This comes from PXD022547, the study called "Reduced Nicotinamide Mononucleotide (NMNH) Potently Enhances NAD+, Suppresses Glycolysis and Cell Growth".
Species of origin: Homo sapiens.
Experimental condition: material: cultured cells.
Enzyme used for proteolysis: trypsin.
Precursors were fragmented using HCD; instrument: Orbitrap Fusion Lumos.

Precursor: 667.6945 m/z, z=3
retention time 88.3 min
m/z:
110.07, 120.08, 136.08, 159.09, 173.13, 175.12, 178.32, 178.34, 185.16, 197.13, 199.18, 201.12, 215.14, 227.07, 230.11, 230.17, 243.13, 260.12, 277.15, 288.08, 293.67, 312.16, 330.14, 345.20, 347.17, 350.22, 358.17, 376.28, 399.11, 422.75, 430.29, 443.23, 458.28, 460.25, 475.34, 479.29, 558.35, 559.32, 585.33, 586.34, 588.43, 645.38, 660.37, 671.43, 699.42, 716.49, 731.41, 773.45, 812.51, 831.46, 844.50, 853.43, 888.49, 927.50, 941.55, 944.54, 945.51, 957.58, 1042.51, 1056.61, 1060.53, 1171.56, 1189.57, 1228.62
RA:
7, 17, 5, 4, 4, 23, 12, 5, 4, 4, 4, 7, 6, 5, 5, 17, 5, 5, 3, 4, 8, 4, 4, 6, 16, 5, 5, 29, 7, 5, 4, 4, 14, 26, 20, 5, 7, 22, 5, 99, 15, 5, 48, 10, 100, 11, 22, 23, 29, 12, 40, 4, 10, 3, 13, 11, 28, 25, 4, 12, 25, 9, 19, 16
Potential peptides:
* (tmt)-DLQLLEDGDLTVIGDR	high
Mods: a TMT 6/10/11-plex tag on the N-terminus
Elemental formula: C83[13C]4H146N21[15N]O31
Calculated mass: 2000.0629 Da
Error: -0.6 ppm
Intensity explained: 65%
Bond coverage: 14 of 15
From protein: ATP-binding cassette sub-family C member 4 (ABCC4, O15439)
Observed mass: 2000.062 Da
Assignments: {"int(TV-CO)": 173.13, "y1": 175.12, "int(LT-H2O)": 197.13, "int(TV)": 201.12, "int(LT)": 215.14, "cleaved tag": 230.17, "int(LE)": 243.13, "int(DGD)": 288.08, "y3-NH3": 330.14, "b1": 345.20, "y3": 347.17, "a2": 430.29, "y4-NH3": 443.23, "b2": 458.28, "y4": 460.25, "a3": 558.35, "y5": 559.32, "b3": 586.34, "y6": 660.37, "a4": 671.43, "b4": 699.42, "y7": 773.45, "b5": 812.51, "y8": 888.49, "y9-H2O": 927.50, "b6": 941.55, "y9": 945.51, "y10-H2O": 1042.51, "y10": 1060.53, "y11-H2O": 1171.56, "y11": 1189.57, "b9": 1228.62}